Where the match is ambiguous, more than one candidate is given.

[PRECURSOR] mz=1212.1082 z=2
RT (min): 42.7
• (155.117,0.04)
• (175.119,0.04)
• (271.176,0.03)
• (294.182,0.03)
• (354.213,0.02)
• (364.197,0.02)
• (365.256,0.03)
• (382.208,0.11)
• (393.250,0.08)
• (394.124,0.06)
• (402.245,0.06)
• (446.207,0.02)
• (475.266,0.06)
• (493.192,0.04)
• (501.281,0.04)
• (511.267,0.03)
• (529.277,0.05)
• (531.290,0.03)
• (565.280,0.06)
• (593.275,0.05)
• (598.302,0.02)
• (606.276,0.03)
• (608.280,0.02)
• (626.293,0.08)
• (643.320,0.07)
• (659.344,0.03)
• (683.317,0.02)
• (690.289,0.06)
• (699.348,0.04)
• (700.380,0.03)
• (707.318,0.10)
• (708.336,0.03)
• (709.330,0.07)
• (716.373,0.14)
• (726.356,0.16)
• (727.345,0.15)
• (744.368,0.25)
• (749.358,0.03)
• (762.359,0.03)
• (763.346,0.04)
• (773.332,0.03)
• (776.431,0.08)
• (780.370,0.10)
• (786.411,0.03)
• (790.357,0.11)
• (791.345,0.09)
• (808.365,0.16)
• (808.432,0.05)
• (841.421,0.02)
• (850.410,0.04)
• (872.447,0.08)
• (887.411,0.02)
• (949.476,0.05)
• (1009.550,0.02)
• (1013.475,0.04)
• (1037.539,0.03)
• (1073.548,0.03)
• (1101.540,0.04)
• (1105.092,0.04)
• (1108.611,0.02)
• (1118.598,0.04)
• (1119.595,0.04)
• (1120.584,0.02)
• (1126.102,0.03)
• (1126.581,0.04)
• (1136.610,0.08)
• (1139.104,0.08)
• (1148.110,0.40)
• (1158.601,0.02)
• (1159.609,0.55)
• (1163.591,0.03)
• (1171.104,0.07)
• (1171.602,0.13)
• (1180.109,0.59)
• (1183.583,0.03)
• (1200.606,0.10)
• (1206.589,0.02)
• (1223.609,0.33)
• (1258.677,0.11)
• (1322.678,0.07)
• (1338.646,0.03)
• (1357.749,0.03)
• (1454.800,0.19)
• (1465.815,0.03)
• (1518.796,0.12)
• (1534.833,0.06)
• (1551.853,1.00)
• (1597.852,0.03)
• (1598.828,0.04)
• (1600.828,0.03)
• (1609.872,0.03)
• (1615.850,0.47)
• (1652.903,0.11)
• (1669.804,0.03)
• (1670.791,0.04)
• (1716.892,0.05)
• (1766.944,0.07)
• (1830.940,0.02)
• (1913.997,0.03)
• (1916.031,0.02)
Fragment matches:
| m/z | ion |
|---|---|
| 175.119 | y1 |
| 271.176 | y2-NH3 |
| 294.182 | int. PPV |
| 393.250 | int. PPVV |
| 402.245 | y3 |
| 446.207 | b4 |
| 531.290 | y4 |
| 565.280 | a5 |
| 593.275 | b5 |
| 690.289 | b6-NH3 |
| 707.318 | b6 |
| 749.358 | y6 |
| 776.431 | y14-CH4SO^2 |
| 780.370 | a7 |
| 786.411 | y7-CH4SO |
| 790.357 | b7-H2O |
| 791.345 | b7-NH3 |
| 808.365 | b7 |
| 808.432 | y14^2 |
| 850.410 | y7 |
| 887.411 | b8-H2O |
| 949.476 | y8-CH4SO |
| 1013.475 | y8 |
| 1073.548 | a10 |
| 1101.540 | b10 |
| 1159.609 | y10-CH4SO |
| 1180.109 | p-CH4SO^2 |
| 1183.583 | b11-NH3 |
| 1200.606 | b11 |
| 1206.589 | y10-NH3 |
| 1223.609 | y10 |
| 1258.677 | y11-CH4SO |
| 1322.678 | y11 |
| 1357.749 | y12-CH4SO |
| 1454.800 | y13-CH4SO |
| 1518.796 | y13 |
| 1551.853 | y14-CH4SO |
| 1597.852 | y14-H2O |
| 1598.828 | y14-NH3 |
| 1615.850 | y14 |
| 1652.903 | y15-CH4SO |
| 1716.892 | y15 |
| 1766.944 | y16-CH4SO |
| 1830.940 | y16 |
Candidates, best first: {"K(ac)GSMFNTPPVVPIYTAM(ox)ENLR": "doubtful, 25%", "(ac)-KGSMFNTPPVVPIYTAM(ox)ENLR": "doubtful, 20%"}
The doubt is over which residue is modified.
Measured neutral mass: 2422.202 Da

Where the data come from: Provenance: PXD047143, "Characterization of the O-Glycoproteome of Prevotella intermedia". Taxon: Prevotella intermedia ATCC 25611 = DSM 20706. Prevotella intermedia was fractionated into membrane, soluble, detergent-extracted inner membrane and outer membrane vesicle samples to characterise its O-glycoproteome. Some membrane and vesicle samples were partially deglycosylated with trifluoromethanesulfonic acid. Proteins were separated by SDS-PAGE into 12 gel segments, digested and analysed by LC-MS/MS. Sample conditions: strain: ATCC 25611. Cleavage enzyme: trypsin. Mass spectrometer: Orbitrap Fusion Lumos.